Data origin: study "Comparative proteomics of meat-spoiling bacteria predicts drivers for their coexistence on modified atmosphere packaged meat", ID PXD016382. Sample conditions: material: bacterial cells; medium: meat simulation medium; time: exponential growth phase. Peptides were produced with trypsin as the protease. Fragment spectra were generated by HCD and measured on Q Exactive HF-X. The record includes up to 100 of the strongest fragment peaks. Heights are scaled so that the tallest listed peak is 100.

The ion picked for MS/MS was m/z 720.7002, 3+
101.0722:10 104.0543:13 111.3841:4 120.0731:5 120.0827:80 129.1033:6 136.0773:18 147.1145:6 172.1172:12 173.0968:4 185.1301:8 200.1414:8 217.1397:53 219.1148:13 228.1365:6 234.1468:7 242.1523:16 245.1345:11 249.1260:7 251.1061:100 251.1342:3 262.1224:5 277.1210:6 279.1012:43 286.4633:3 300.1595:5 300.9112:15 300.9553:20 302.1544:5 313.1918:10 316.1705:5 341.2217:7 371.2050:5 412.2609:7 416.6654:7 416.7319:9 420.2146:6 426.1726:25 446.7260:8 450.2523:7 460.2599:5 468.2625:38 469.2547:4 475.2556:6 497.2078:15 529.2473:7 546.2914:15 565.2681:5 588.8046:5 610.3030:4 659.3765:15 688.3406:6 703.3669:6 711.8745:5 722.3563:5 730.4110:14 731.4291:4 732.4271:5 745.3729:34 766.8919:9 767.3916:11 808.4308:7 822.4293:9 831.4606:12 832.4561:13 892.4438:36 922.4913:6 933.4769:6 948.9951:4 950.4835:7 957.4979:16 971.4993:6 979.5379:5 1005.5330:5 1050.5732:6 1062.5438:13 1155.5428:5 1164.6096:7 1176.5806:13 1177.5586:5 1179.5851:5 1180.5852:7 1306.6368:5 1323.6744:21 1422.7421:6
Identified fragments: a_2 (251.1061), imm(F) (120.0827), b_2 (279.1012), y_4 (468.2625), y_8 (892.4438), y_7 (745.3729), b_3 (426.1726), y_12 (1323.6744), imm(Y) (136.0773), int(LQ) (242.1523), b_4 (497.2078), y_15²⁺ (832.4561), int(FA) (219.1148), y_11 (1176.5806), y_10 (1062.5438), y_14-NH3²⁺ (767.3916), imm(Q) (101.0722), int(ALQ) (313.1918), y_14-H2O²⁺ (766.8919), int(AL) (185.1301), int(QV-CO) (200.1414), y_8²⁺ (446.7260), y_4-H2O (450.2523), int(ALQV) (412.2609), y_2 (234.1468), int(LQV) (341.2217), int(QV) (228.1365), y_1 (147.1145), y_6 (688.3406), y_13-NH3²⁺ (703.3669), y_13 (1422.7421), y_1-H2O (129.1033), int(FALQ) (460.2599), y_12-NH3 (1306.6368), y_9 (1005.5330), y_11²⁺ (588.8046), y_3 (371.2050), y_5²⁺ (316.1705), int(FN) (262.1224), b_10 (1155.5428), y_13²⁺ (711.8745), b_5 (610.3030)
Rank 1: DYFALQVFNGLFGGYPHSK
Confidence: high
Modifications: none; Monoisotopic mass: 2159.0476 Da; Intensity explained: 64%; Cleavages seen: 17 of 18; Taxon: Carnobacterium maltaromaticum; Order taken from the database: D1-Y2